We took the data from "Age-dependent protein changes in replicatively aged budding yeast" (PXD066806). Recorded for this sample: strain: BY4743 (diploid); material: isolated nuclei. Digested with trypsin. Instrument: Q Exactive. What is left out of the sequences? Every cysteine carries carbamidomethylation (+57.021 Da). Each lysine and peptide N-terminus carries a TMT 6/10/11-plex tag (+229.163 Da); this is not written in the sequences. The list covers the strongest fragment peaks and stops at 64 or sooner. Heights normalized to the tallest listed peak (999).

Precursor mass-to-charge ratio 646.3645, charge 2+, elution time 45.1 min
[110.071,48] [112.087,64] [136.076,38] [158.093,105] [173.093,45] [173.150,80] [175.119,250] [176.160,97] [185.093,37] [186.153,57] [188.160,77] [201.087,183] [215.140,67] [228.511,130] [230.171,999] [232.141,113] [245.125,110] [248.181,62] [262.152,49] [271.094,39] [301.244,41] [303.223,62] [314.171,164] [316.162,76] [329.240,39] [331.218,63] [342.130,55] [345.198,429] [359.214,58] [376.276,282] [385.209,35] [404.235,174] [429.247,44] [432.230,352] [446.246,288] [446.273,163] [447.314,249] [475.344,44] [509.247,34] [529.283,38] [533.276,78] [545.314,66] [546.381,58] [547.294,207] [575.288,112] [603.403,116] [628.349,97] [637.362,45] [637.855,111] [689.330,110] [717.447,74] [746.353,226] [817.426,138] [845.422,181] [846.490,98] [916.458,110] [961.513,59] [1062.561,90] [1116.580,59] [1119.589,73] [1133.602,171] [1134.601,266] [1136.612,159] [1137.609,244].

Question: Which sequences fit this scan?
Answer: TDENGVAK
Confidence: 0.99
Competing matches: n/a

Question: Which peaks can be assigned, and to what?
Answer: 230.171 whole tag, 303.223 a1, 331.218 b1, 376.276 y1, 446.246 b2, 447.314 y2, 546.381 y3, 547.294 a3, 575.288 b3, 603.403 y4, 637.362 p-H2O^2, 637.855 p-NH3^2, 689.330 b4, 717.447 y5, 746.353 b5, 817.426 a6, 845.422 b6, 846.490 y6, 916.458 b7, 961.513 y7